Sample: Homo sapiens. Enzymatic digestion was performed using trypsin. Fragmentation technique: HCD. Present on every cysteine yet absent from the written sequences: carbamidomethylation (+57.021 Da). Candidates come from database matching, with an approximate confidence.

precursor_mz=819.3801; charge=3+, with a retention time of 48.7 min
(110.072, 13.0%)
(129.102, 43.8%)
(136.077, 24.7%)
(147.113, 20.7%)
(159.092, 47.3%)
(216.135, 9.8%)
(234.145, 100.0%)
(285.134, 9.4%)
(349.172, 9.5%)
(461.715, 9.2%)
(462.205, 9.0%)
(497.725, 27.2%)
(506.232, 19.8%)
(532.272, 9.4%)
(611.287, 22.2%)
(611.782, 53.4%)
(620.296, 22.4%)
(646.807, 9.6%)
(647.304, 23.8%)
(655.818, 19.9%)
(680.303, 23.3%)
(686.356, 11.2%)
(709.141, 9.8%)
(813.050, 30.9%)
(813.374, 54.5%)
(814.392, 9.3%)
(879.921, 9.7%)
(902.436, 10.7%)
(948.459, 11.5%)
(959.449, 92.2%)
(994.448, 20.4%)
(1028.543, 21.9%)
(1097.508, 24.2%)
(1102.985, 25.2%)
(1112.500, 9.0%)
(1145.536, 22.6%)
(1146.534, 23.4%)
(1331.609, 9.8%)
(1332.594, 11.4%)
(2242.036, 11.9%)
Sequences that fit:
- QFHFHWGAIDAWGSEHTVDSK selected as M+1	90%
Elemental formula: C113H151N31O32
Assigned peaks:
mz,ion
234.145,y2
959.449,y9
813.374,prec-NH3 3+
611.782,b10-NH3 2+
159.092,imm(W)
129.102,y1-H2O
813.050,prec-H2O 3+
497.725,b8-NH3 2+
1102.985,b19-NH3 2+
647.304,b11-NH3 2+
1146.534,b20-NH3 2+
680.303,b5-NH3
1145.536,y10
620.296,b10 2+
611.287,b10-H2O 2+
147.113,y1
994.448,b8-NH3
655.818,b11 2+
506.232,b8 2+
110.072,imm(H)
948.459,y17 2+
686.356,y6
902.436,y8
1331.609,y12
216.135,y2-H2O
879.921,y16 2+
646.807,b11-H2O 2+
349.172,y3
532.272,y5-NH3
461.715,b7-H2O 2+
462.205,b7-NH3 2+